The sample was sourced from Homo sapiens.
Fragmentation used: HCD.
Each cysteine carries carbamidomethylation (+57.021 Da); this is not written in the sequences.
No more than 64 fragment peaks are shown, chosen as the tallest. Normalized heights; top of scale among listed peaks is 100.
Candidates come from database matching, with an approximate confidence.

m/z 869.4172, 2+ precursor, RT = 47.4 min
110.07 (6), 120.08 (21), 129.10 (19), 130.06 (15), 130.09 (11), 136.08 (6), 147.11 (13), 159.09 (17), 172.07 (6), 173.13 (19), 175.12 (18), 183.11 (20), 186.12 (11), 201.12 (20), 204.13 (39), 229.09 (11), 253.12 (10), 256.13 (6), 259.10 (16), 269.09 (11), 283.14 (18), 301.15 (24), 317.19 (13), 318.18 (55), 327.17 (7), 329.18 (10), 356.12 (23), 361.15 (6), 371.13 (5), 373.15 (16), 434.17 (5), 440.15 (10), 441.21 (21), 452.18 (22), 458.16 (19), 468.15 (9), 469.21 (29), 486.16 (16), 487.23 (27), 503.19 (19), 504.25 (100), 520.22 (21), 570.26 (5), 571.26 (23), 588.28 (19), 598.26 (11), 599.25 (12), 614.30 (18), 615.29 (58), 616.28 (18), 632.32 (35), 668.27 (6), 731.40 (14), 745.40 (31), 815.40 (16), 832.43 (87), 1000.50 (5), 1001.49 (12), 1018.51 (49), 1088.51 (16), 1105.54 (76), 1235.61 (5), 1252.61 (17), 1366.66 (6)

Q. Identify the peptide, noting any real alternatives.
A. ISGNNFSWSLQWNGK, confident

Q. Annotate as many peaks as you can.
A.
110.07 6 n/a
120.08 21 immonium F
129.10 19 y(1)-H2O
130.06 15 n/a
130.09 11 y(1)-NH3
136.08 6 n/a
147.11 13 y(1)
159.09 17 immonium W
172.07 6 internal GN
173.13 19 a(2)
175.12 18 n/a
183.11 20 b(2)-H2O
186.12 11 y(2)-H2O
201.12 20 b(2)
204.13 39 y(2)
229.09 11 internal NN
253.12 10 n/a
256.13 6 n/a
259.10 16 internal SGN
269.09 11 n/a
283.14 18 n/a
301.15 24 y(3)-NH3
317.19 13 n/a
318.18 55 y(3)
327.17 7 n/a
329.18 10 internal SLQ
356.12 23 n/a
361.15 6 internal SWS
371.13 5 n/a
373.15 16 internal SGNN
434.17 5 n/a
440.15 10 n/a
441.21 21 n/a
452.18 22 n/a
458.16 19 n/a
468.15 9 n/a
469.21 29 b(5)-NH3
486.16 16 n/a
487.23 27 y(4)-NH3
503.19 19 n/a
504.25 100 y(4)
520.22 21 n/a
570.26 5 n/a
571.26 23 n/a
588.28 19 n/a
598.26 11 n/a
599.25 12 n/a
614.30 18 n/a
615.29 58 b(6)-H2O
616.28 18 n/a
632.32 35 n/a
668.27 6 n/a
731.40 14 n/a
745.40 31 y(6)
815.40 16 y(7)-NH3
832.43 87 y(7)
1000.50 5 y(8)-H2O
1001.49 12 y(8)-NH3
1018.51 49 y(8)
1088.51 16 b(10)-H2O
1105.54 76 y(9)
1235.61 5 n/a
1252.61 17 y(10)
1366.66 6 y(11)

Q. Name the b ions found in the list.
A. b2.

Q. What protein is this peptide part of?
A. Tripartite motif-containing protein 16-like protein (TRIM16L, Q309B1), residues 244 to 258; number of other genes with the same peptide: 1.